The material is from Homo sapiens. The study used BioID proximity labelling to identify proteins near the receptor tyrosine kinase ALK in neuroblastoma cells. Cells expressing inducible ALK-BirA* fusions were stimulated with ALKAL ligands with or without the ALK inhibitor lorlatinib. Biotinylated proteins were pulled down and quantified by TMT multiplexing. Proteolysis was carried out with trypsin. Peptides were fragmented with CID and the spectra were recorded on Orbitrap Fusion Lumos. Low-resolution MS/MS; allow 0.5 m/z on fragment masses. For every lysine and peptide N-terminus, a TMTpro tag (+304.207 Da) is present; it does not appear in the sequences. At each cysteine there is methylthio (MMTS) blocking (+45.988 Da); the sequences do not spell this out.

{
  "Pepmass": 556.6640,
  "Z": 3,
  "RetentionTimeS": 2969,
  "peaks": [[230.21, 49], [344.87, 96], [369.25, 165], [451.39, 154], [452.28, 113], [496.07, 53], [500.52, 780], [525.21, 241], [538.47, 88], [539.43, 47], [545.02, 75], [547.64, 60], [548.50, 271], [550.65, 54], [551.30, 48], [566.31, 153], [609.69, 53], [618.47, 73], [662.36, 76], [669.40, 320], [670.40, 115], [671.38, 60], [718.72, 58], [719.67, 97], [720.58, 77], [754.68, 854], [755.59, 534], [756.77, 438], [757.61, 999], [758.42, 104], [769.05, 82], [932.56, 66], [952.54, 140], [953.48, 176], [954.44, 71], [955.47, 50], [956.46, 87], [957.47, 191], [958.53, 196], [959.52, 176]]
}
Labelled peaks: 344.87 [b3 2+], 451.39 [y1], 500.52 [b6 2+], 538.47 [y2], 566.31 [b7 2+], 609.69 [b8 2+], 669.40 [y3], 670.40 [y3 M+1]
Best hit: NIRPVDMSK
Estimated confidence: very likely
Monoisotopic mass: 1666.9686 Da
Precursor error: +1.0 ppm
Explained intensity: 23%
Backbone bonds with an ion: 4 of 8
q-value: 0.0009
From protein: EH domain-binding protein 1 (EHBP1, Q8NDI1)
Residues: 344-352
Species: Homo sapiens
Measured neutral mass: 1666.970 Da
Residues whose order the peaks leave open: N1-R3, P4-D6